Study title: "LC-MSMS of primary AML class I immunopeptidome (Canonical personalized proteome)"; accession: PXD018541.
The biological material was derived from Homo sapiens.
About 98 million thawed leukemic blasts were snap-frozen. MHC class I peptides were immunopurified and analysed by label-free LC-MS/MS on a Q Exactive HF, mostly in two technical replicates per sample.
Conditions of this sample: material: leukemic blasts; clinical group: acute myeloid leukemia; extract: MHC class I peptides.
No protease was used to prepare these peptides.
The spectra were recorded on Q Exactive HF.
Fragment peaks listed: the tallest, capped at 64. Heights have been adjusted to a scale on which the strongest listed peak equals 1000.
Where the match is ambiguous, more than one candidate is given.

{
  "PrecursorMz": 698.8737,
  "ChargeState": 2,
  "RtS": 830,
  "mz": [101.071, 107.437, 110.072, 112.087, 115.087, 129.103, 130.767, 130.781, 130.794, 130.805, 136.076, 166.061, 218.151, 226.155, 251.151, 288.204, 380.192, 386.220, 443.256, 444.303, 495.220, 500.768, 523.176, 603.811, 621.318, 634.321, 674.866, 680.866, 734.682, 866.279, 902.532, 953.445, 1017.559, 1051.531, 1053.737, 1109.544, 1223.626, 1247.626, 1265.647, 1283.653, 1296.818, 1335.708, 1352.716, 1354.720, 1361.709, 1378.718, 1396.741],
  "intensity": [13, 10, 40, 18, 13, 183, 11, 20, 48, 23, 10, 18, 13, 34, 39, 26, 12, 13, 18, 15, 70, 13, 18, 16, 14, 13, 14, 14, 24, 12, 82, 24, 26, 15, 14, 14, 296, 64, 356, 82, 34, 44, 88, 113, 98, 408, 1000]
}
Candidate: IHEDSTNRRRL
ID confidence: 0.99
PTMs: none
Molecular formula: C56H97N23O19
Precursor error: -0.2 ppm
Bonds covered: 7 of 10
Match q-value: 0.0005
Protein: Heat shock protein HSP 90-beta (HSP90AB1, P08238)
Residues: 441-451
Species: Homo sapiens
Precursor neutral mass: 1395.733 Da
Labelled peaks:
  1396.741 precursor
  1265.647 b10
  1283.653 y10
  902.532 y7
  495.220 b4
  1247.626 b10-H2O
  110.072 immonium H
  251.151 b2
  1017.559 y8
  288.204 y2
  953.445 b8
  443.256 y7-NH3++
  112.087 immonium R-NH3
  444.303 y3
  1109.544 b9
  500.768 y8-NH3++
  380.192 b3